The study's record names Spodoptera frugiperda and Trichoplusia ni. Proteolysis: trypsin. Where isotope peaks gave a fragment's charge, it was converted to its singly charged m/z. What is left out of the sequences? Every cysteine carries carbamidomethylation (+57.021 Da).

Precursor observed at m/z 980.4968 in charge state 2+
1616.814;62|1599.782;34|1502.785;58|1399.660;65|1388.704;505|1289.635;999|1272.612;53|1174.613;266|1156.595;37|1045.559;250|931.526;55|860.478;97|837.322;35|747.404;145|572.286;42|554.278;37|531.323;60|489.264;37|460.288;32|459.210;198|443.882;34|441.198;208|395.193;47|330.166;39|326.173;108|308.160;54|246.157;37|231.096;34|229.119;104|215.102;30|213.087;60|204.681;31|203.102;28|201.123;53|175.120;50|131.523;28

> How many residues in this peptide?
18 residues.

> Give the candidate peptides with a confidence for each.
#1 ETLDIVDENALSEATLAR (99%)

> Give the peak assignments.
175.120 y1, 201.123 int(LS), 203.102 a2, 213.087 b2-18, 215.102 int(VD), 229.119 int(LD), 231.096 b2, 246.157 y2, 326.173 b3-18, 330.166 int(TLD), 441.198 b4-18, 459.210 b4, 460.288 y4, 531.323 y5, 554.278 b5-18, 572.286 b5, 747.404 y7, 860.478 y8, 931.526 y9, 1045.559 y10, 1156.595 y11-18, 1174.613 y11, 1272.612 y12-17, 1289.635 y12, 1388.704 y13, 1599.782 y15-17, 1616.814 y15

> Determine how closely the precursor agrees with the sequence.
Using the theoretical m/z of 980.4971, one obtains an error of -0.3 ppm.

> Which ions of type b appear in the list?
b2, b4 and b5.

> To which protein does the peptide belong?
Beta-1,4-glucuronyltransferase 1 (LOC113492555, A0A7E5VC41, Trichoplusia ni), residues 126 to 143.

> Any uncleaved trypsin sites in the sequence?
No.